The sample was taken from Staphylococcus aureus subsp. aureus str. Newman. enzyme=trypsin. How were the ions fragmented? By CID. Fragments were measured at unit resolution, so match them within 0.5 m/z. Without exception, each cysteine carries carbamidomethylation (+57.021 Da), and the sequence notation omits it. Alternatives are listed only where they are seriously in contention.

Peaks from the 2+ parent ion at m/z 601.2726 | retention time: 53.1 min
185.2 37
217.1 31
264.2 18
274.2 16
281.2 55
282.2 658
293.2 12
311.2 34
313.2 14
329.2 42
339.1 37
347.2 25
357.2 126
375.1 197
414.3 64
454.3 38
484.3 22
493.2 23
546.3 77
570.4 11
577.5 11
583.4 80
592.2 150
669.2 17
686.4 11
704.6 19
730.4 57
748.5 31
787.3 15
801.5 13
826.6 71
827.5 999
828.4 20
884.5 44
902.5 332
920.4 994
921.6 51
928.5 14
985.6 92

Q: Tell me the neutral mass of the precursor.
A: First m/z − 1.00728, then × 2: 1200.531 Da.

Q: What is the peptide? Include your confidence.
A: TDGTPFEGDPR(+10) (confidence 99%)

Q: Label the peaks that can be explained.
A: {"185.2": "y1", "282.2": "y2", "583.4": "y5", "827.5": "y7", "414.3": "y7^2+", "985.6": "y9", "217.1": "b2", "375.1": "b4", "748.5": "b7", "920.4": "b9", "484.3": "y9-H2O^2+", "357.2": "b4-H2O", "902.5": "b9-H2O", "347.2": "a4", "592.2": "precursor-H2O^2+", "828.4": "y7 iso1", "921.6": "b9 iso1"}

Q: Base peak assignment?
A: The ion y7 accounts for m/z 827.5: the last 7 residues (PFEGDPR), charge 1+.

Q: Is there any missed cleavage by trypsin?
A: No site was missed.

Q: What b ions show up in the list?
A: b2, b4, b7 and b9.

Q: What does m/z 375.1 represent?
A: m/z 375.1 corresponds to b4, i.e. the first 4 residues (TDGT), charge 1+.